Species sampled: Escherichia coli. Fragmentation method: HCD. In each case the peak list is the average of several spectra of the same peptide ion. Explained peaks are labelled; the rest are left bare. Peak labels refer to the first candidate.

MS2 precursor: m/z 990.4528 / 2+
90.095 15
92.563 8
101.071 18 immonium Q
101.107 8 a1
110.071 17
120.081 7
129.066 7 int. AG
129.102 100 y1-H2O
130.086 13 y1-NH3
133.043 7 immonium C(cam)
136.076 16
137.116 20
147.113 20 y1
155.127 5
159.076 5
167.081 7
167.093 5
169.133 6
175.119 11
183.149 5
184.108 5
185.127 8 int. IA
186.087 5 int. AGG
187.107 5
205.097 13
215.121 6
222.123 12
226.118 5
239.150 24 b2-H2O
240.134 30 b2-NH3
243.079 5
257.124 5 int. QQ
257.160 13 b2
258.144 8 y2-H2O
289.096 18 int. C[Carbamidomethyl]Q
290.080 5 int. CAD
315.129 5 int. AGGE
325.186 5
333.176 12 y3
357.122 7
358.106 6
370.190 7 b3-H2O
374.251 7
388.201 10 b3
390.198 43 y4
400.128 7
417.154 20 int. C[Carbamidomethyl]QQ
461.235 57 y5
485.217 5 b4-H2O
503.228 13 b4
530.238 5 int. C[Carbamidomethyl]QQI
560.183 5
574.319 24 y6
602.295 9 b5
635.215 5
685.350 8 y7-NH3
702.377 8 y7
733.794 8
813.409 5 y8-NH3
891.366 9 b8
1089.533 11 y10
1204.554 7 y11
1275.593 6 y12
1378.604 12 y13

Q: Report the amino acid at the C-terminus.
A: Residue: lysine (K).

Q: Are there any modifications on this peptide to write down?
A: Affirmative: carbamidomethylation on C10.

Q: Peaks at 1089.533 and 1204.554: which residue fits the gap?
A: Delta = 115.021; match: aspartate (D) (residue mass 115.027).

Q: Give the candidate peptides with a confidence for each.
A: KQMDVCADVC[Carbamidomethyl]QQIAGGEK
ID confidence: very strong, 99%

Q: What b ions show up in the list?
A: b2, b3, b4, b5 and b8.